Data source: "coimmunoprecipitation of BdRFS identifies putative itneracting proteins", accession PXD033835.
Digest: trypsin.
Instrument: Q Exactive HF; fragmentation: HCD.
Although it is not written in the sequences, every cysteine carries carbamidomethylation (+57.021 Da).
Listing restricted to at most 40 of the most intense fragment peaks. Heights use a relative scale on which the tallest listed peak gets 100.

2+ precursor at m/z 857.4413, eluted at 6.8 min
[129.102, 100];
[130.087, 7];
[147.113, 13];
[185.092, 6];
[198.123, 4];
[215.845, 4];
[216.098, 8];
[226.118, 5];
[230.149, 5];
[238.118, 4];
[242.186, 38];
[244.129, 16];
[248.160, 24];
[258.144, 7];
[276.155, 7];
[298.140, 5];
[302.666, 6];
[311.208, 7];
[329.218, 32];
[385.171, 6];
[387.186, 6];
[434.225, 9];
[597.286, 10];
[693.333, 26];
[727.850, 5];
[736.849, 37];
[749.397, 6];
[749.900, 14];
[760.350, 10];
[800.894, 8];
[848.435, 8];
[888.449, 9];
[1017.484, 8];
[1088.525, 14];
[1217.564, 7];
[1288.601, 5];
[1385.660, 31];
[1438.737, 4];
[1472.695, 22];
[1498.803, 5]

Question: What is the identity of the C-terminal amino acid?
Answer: Lysine, symbol K.

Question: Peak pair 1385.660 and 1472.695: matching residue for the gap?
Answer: The difference is 87.035, which corresponds to serine (S), residue mass 87.032.

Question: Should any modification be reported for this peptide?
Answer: Nope.

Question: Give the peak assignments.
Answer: 129.102: y1-H2O; 130.087: y1-NH3; 147.113: y1; 185.092: int SP; 230.149: y2-H2O; 242.186: b2; 248.160: y2; 258.144: int EK; 298.140: int PAE; 311.208: b3-H2O; 329.218: b3; 385.171: int SPAE; 434.225: y4; 597.286: y5; 693.333: y12²⁺; 727.850: y13-H2O²⁺; 736.849: y13²⁺; 760.350: y6; 800.894: y14²⁺; 848.435: precursor-H2O²⁺; 888.449: y7; 1017.484: y8; 1088.525: y9; 1217.564: y10; 1288.601: y11; 1385.660: y12; 1472.695: y13

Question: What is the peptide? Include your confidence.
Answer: IKSPAEAEKYYGETK
How sure: very high, 99%

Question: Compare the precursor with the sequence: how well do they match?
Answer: Expected m/z 857.4383; deviation +3.5 ppm.